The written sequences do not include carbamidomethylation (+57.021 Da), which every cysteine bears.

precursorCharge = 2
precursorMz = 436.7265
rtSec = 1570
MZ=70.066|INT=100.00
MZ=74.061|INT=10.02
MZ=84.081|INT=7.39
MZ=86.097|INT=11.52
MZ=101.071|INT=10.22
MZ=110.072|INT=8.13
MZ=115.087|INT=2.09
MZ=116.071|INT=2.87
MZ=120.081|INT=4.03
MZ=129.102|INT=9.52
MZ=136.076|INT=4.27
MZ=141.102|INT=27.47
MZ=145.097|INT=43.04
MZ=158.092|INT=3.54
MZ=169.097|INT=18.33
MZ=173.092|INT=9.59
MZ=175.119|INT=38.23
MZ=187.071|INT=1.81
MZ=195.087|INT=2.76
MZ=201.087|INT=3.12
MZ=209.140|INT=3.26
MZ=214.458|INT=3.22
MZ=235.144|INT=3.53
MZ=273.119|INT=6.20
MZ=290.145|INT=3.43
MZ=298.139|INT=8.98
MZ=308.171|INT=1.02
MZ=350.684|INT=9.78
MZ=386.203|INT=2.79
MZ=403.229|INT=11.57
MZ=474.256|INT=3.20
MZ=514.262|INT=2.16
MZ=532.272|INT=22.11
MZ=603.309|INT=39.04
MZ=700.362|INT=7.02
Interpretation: TAPAEIDR
P(correct): 0.99
Runners-up: -
Error: -1.7 ppm
Explained intensity: 85%
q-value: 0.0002
Species: Saccharomyces cerevisiae
Precursor neutral mass: 871.438 Da
Specificity: one end was not made by the enzyme
Order taken from the database: none
Explained peaks:
175.119 y1
290.145 y2
403.229 y3
532.272 y4
603.309 y5
700.362 y6
350.684 y6++
386.203 y7++
173.092 b2
158.092 y1-NH3
273.119 y2-NH3
514.262 y4-H2O
74.061 a1
145.097 a2
141.102 int AP-CO
169.097 int AP
201.087 int AE
298.139 int PAE
70.066 imm. P
86.097 imm. L/I

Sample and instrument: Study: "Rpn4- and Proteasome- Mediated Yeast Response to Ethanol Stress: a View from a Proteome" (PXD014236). In terms of species, the sample is from Saccharomyces cerevisiae. The digest was prepared with trypsin. Instrument = Q Exactive HF.